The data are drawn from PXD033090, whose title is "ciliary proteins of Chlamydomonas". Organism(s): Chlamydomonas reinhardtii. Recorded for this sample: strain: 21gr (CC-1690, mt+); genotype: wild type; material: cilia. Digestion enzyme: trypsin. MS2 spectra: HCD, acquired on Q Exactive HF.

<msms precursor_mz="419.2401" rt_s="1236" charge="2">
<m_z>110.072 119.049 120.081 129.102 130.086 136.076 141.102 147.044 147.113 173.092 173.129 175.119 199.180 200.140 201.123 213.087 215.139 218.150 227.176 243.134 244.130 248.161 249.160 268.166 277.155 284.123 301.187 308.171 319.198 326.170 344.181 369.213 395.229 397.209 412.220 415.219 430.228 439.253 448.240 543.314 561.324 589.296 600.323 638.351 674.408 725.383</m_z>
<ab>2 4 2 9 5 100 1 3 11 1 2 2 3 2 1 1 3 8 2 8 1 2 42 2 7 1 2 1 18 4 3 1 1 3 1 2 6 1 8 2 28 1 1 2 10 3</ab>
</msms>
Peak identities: 147.113 y1; 218.150 y2; 319.198 y3; 448.240 y4; 561.324 y5; 674.408 y6; 277.155 b2; 129.102 y1-H2O; 130.086 y1-NH3; 200.140 y2-H2O; 201.123 y2-NH3; 301.187 y3-H2O; 430.228 y4-H2O; 543.314 y5-H2O; 249.160 a2; 173.092 int. TA; 199.180 int. LI-CO; 215.139 int. IE-CO; 227.176 int. LI; 243.134 int. IE; 326.170 int. IET-H2O; 344.181 int. IET; 415.219 int. IETA; 136.076 immonium Y
Best hit: YLIETAK (99%)
PTMs: none
Elemental formula: C39H64N8O12
Explained intensity: 88%
Cleavages seen: 6 of 6
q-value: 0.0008
Source protein: Flagellar associated protein (CHLRE_14g614850v5, A0A2K3CXH6)
Location: 541-547
Species: Chlamydomonas reinhardtii
Observed mass: 836.466 Da
Order not shown by the fragments: none